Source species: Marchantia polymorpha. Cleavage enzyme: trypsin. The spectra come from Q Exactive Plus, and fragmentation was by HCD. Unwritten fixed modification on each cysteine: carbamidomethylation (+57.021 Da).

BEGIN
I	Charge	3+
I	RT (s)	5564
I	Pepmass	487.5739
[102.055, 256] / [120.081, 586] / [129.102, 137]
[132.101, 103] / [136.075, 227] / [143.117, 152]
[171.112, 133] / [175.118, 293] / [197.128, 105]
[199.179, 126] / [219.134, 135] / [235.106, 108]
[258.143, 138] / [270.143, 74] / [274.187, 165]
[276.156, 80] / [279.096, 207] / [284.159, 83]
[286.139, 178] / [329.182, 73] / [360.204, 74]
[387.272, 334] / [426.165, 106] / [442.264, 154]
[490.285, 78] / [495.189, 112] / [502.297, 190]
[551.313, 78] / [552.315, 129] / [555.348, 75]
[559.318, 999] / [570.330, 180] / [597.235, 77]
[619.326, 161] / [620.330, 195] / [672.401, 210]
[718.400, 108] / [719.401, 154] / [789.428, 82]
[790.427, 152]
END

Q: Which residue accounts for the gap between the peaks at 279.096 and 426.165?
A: The gap equals 147.069 and corresponds to phenylalanine (F), which has a residue mass of 147.068.

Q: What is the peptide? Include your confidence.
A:
- YDFSFEIGDLVR (0.99)

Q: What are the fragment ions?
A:
| m/z | ion |
|---|---|
| 102.055 | Imm-E |
| 120.081 | Imm-F |
| 136.075 | Imm-Y |
| 143.117 | IG-CO internal |
| 171.112 | IG internal |
| 175.118 | y1 |
| 235.106 | FS internal |
| 274.187 | y2 |
| 279.096 | b2 |
| 286.139 | IGD internal |
| 387.272 | y3 |
| 426.165 | b3 |
| 495.189 | b4-H2O |
| 502.297 | y4 |
| 559.318 | y5 |
| 672.401 | y6 |

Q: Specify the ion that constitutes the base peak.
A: m/z 559.318, ion y5, the last 5 residues (GDLVR), charge 1+.

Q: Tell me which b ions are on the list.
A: b2 and b3.

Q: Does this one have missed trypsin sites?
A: There are none.

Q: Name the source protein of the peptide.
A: S1 motif domain-containing protein (AXG93_2909s1020, A0A176WBY4), residues 106 to 117; the same sequence is also encoded elsewhere (other genes: 1).